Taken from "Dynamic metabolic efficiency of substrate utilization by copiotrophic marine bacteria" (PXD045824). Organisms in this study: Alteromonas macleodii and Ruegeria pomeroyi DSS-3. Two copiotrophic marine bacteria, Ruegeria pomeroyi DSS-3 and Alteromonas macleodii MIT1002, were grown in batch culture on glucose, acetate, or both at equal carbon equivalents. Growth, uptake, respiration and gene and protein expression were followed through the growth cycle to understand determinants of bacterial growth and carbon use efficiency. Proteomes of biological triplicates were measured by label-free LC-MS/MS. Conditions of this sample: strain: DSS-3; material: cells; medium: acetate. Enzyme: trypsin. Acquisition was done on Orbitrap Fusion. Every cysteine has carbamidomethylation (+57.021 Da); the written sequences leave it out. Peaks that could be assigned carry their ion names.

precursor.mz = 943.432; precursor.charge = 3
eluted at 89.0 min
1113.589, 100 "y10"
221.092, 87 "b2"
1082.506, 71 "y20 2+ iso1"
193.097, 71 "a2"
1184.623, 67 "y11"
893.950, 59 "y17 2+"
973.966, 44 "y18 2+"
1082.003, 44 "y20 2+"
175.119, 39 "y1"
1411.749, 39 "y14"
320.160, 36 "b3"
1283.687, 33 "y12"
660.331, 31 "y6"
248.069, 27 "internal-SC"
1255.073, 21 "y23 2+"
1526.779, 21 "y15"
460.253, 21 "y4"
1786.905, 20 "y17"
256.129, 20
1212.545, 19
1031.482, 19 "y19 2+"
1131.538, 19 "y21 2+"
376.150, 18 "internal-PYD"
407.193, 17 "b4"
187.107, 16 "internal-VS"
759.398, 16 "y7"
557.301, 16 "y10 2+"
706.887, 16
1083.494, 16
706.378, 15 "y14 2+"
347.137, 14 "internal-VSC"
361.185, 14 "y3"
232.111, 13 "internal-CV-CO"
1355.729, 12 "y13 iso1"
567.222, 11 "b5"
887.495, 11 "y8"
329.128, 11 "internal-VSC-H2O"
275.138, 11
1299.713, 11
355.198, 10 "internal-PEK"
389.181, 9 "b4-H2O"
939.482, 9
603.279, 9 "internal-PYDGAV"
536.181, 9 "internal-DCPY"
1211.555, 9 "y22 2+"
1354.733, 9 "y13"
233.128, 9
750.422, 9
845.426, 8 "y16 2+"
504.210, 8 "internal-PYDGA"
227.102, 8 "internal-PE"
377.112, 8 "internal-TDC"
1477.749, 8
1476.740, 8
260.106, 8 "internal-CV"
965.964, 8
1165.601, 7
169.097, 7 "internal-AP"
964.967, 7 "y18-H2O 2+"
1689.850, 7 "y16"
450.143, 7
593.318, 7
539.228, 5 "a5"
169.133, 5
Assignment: GYVSCVTDCPYDGAVAPEKVAEVADR
Confidence in the match: 99%
PTMs: only the fixed ones; Elemental formula: C120H186N32O43S2; Calculated monoisotopic mass: 2827.2793 Da; Intensity explained: 88%; Cleavages seen: 21 of 25; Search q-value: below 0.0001; From protein: hydroxymethylglutaryl-CoA lyase (mvaB, Q5LPR1); Location: 138-163; Precursor neutral mass: 2827.274 Da